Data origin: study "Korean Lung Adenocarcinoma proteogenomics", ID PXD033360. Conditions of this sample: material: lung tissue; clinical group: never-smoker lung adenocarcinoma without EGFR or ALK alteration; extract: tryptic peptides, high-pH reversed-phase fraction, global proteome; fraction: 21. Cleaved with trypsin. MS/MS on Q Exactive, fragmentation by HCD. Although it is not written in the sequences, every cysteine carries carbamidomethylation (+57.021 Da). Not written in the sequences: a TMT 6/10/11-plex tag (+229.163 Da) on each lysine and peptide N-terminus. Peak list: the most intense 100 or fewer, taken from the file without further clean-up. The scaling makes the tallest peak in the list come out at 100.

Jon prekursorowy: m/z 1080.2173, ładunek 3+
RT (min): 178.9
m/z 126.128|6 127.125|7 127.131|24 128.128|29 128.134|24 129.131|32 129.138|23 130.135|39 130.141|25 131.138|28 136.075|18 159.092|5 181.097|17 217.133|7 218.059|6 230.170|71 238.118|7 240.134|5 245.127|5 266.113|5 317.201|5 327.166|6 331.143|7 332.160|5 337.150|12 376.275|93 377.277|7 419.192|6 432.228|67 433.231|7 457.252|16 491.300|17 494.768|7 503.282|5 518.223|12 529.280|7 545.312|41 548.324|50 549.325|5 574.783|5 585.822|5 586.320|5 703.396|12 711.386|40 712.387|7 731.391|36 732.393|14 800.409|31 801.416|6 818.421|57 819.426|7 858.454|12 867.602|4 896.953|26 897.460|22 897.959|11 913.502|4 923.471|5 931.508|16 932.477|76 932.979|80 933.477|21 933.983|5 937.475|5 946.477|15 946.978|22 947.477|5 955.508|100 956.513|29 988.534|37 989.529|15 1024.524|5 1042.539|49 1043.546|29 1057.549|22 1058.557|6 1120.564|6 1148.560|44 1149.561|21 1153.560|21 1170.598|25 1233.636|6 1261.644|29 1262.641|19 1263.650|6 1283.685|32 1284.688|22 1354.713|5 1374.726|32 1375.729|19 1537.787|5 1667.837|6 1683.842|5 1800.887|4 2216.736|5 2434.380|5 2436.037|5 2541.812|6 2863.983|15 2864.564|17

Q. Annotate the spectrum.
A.
m/z 376.28: y1
m/z 491.30: y2
m/z 548.32: y3
m/z 711.39: y4
m/z 858.45: y5
m/z 955.51: y6
m/z 1042.54: y7
m/z 1170.60: y8
m/z 1283.69: y9
m/z 1354.71: y10
m/z 317.20: b1
m/z 432.23: b2
m/z 545.31: b3
m/z 731.39: b4
m/z 818.42: b5
m/z 931.51: b6
m/z 988.53: b7
m/z 1148.56: b8
m/z 1261.64: b9
m/z 1374.73: b10
m/z 1537.79: b11
m/z 1024.52: y7-H2O
m/z 1153.56: y8-NH3
m/z 1800.89: y14-CH4SO
m/z 800.41: b5-H2O
m/z 913.50: b6-H2O
m/z 703.40: a4
m/z 1120.56: a8
m/z 217.13: int PF-CO
m/z 218.06: int GC
m/z 245.13: int PF
m/z 331.14: int LGC
m/z 332.16: int SPF
m/z 136.08: Y immonium
m/z 159.09: W immonium
m/z 230.17: tag ion
m/z 126.13: reporter
m/z 127.13: reporter
m/z 127.13: reporter
m/z 128.13: reporter
m/z 128.13: reporter
m/z 129.13: reporter
m/z 129.14: reporter
m/z 130.14: reporter
m/z 130.14: reporter
m/z 131.14: reporter
m/z 377.28: y1 M+1
m/z 433.23: b2 M+1
m/z 549.33: y3 M+1
m/z 712.39: y4 M+1
m/z 732.39: b4 M+1
m/z 801.42: b5-H2O M+1
m/z 819.43: b5 M+1
m/z 956.51: y6 M+1
m/z 989.53: b7 M+1
m/z 1043.55: y7 M+1
m/z 1149.56: b8 M+1
m/z 1262.64: b9 M+1
m/z 1263.65: b9 M+2
m/z 1284.69: y9 M+1
m/z 1375.73: b10 M+1

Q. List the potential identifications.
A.
#1 SDIWSLGCLLYEM[Oxidation]AALQSPFYGDK, probability 0.90

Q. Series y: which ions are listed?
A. y1, y2, y3, y4, y5, y6, y7, y8, y9 and y10.

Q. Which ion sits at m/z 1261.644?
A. What appears at m/z 1261.644 is b9, namely the first 9 residues (SDIWSLGCL), charge 1+.

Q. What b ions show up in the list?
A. b1, b2, b3, b4, b5, b6, b7, b8, b9, b10 and b11.